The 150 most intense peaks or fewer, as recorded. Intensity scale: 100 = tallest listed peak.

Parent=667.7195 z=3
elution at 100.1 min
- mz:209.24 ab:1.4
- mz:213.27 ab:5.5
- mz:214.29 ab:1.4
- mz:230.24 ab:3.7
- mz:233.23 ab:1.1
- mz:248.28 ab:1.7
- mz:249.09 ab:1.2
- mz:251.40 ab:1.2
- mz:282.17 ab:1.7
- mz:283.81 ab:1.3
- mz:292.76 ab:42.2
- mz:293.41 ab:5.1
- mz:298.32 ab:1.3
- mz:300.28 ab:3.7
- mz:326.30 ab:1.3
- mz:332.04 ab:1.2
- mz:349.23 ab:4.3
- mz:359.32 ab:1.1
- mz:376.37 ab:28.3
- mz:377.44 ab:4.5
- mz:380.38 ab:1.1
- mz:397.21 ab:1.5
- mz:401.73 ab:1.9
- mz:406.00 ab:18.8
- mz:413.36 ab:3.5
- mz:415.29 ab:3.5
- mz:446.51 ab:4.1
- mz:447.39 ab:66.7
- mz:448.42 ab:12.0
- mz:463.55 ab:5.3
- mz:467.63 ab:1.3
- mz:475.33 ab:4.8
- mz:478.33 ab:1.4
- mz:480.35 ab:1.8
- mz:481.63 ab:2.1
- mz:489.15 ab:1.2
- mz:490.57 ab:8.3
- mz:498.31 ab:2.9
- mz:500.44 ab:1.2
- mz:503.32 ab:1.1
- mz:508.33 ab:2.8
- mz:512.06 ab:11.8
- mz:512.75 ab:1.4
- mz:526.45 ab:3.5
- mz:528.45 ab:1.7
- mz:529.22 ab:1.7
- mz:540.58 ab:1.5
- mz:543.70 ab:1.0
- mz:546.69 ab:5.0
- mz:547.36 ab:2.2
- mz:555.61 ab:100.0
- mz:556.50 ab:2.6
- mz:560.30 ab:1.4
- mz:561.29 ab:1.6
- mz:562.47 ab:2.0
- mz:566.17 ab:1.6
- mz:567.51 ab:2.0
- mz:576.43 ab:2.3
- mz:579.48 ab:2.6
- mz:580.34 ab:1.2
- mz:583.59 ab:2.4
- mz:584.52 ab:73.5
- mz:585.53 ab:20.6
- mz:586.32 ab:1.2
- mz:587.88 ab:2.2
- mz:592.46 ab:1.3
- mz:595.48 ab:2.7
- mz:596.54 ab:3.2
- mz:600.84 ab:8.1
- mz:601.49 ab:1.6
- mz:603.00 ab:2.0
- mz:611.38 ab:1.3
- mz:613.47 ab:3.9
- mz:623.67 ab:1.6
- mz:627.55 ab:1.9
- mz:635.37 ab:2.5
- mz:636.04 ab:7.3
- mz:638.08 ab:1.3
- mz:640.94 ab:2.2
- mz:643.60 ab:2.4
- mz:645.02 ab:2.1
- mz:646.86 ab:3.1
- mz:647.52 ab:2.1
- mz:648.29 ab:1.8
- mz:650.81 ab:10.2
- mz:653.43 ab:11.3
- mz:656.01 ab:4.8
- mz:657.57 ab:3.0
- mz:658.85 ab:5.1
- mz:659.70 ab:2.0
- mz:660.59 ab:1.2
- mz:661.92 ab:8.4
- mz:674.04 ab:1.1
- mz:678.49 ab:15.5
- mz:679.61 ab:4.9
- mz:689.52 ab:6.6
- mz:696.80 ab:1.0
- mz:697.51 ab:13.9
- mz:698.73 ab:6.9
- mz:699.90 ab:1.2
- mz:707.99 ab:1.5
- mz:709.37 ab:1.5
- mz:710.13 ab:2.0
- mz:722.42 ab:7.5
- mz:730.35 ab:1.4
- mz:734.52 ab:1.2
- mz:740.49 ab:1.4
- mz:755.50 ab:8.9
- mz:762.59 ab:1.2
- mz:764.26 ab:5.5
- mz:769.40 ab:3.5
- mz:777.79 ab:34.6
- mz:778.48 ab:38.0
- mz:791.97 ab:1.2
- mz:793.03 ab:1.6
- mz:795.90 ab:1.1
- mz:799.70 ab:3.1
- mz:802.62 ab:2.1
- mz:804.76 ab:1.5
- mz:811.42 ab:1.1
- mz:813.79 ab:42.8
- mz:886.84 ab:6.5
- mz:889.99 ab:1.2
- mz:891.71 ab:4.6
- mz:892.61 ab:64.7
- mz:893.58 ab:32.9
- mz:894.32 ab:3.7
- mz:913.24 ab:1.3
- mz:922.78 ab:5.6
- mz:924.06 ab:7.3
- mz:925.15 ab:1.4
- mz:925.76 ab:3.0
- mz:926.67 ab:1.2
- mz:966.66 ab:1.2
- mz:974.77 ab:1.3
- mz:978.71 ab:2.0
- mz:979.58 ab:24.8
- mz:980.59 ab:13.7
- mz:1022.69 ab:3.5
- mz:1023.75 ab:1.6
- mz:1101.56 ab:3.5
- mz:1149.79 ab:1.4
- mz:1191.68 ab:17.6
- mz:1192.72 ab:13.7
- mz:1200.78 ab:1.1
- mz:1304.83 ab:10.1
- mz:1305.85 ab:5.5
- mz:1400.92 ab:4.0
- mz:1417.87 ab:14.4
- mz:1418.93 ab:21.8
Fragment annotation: 376.37 is y1+ +K[TMT6plex]; 447.39 is y2+ +A; 584.52 is y3+ +H; 292.76 is y3++; 697.51 is y4+ +I; 406.00 is y5++ +L; 925.76 is y6+ +D; 1022.69 is y7+ +P; 512.06 is y7++; 555.61 is y8++ +S; 579.48 is b3+ +[TMT6plex]-FTT; 678.49 is b4+ +V; 892.61 is b6+ +VD; 979.58 is b7+ +S; 490.57 is b7++; 1191.68 is b9+ +PD; 596.54 is b9++; 1304.83 is b10+ +L; 1417.87 is b11+ +I; 777.79 is b12++ +H; 813.79 is b13++ +A; 661.92 is prec-H2O+++; 448.42 is y2+ iso1; 580.34 is b3+ iso1; 585.53 is y3+ iso1; 893.58 is b6+ iso1; 926.67 is y6+ iso1; 980.59 is b7+ iso1; 1023.75 is y7+ iso1; 1192.72 is b9+ iso1
Peptide call: [TMT6plex]-FTTVVDSPDLIHAK[TMT6plex]
Conf.: 99%
Molecular formula: C86[13C]8H151N19[15N]2O26
Precursor mass error: +0.9 ppm
Share of listed intensity explained: 64%
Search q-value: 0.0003
Precursor neutral mass: 2000.137 Da
Order taken from the database: F1-T3, V5-D6

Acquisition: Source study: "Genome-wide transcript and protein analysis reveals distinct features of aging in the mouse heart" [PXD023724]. Sample: Mus musculus. Sample conditions: strain: Diversity Outbred; material: heart; mixed in run: 10 mice of ages 6, 12 and 18 months, both sexes. Proteins were digested with trypsin. Measured on Orbitrap Fusion (CID). MS2 resolution: low (0.5 m/z tolerance).